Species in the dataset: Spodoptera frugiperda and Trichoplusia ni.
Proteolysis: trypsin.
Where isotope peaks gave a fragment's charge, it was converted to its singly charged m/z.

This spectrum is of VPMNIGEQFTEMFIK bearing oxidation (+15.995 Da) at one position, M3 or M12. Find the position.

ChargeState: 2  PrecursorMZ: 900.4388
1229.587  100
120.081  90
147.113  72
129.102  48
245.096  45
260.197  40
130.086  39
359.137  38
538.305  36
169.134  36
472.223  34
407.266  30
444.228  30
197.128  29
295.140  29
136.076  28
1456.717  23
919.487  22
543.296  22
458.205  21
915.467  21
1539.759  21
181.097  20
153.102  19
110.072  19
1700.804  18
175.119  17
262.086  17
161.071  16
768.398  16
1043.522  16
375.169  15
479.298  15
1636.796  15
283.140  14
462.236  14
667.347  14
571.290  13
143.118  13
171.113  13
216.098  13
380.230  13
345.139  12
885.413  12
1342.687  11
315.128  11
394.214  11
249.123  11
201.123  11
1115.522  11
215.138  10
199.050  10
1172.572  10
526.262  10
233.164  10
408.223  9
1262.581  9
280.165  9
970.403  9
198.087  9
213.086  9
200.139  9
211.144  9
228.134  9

It is on M3, making the peptide VPM(ox)NIGEQFTEMFIK. Modification at M3 explains y4 at 538.305, y10 at 1229.587 and y12 at 1456.717; modification at M12 does not.

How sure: firm, 99%
Fragment ions: {"y1": 147.113, "y2": 260.197, "y3": 407.266, "y4": 538.305, "y5": 667.347, "y6": 768.398, "y7": 915.467, "y8": 1043.522, "y9": 1172.572, "y10": 1229.587, "y12": 1456.717, "y14": 1700.804, "b2": 197.128, "b4": 458.205, "b5": 571.290, "b8": 885.413, "b11": 1262.581, "y1-H2O": 129.102, "y1-NH3": 130.086, "y13-CH4SO": 1539.759, "y14-CH4SO": 1636.796, "b3-CH4SO": 280.165, "b10-H2O": 1115.522, "a2": 169.134, "a5": 543.296, "IG-CO internal": 143.118, "IG internal": 171.113, "NI-CO internal": 200.139, "NI internal": 228.134, "PM(ox) internal": 245.096, "FT internal": 249.123, "M(ox)N internal": 262.086, "GEQ internal": 315.128, "PM(ox)N internal": 359.137, "M(ox)NI internal": 375.169, "PM(ox)NI internal": 472.223, "Imm-F": 120.081}